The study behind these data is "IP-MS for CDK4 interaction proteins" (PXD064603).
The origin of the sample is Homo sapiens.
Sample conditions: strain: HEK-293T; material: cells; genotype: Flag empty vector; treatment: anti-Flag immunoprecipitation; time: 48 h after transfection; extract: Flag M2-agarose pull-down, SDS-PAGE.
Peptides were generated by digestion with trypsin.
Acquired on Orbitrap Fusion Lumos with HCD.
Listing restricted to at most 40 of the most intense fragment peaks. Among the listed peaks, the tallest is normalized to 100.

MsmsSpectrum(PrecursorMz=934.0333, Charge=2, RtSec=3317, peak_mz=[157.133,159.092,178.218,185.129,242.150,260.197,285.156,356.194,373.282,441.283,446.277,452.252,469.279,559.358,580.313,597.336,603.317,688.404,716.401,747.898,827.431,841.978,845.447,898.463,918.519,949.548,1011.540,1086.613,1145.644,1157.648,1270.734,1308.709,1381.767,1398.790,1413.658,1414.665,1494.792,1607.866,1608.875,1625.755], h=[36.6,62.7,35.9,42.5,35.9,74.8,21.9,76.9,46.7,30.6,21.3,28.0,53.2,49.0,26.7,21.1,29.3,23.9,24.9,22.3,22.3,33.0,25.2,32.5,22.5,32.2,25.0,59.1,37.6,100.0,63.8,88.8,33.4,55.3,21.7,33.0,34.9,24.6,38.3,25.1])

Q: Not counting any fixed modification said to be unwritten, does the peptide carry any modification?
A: The answer is no.

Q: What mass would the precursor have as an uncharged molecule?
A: Evaluating 2 × (m/z − 1.00728) gives 1866.052 Da.

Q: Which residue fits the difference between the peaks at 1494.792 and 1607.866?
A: The gap is 113.074, which matches leucine or isoleucine (L/I), residue mass 113.084.

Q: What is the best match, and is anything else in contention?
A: ALGNIQIAHNLYWLLK, 99%

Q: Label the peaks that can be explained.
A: 157.133 (a2); 159.092 (W immonium); 185.129 (b2); 242.150 (b3); 260.197 (y2); 285.156 (internal-LGN); 356.194 (b4); 373.282 (y3); 441.283 (a5); 452.252 (b5-NH3); 469.279 (b5); 559.358 (y4); 580.313 (b6-NH3); 597.336 (b6); 747.898 (b13++); 841.978 (y14++); 918.519 (b9); 949.548 (y7); 1086.613 (y8); 1145.644 (b11); 1157.648 (y9); 1270.734 (y10); 1308.709 (b12); 1381.767 (y11-NH3); 1398.790 (y11); 1494.792 (b13); 1607.866 (b14); 1608.875 (b14 isotope)

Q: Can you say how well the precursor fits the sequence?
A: The theoretical value, m/z 934.0331, yields a relative error of +0.2 ppm.

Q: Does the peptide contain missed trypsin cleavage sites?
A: No missed cleavages.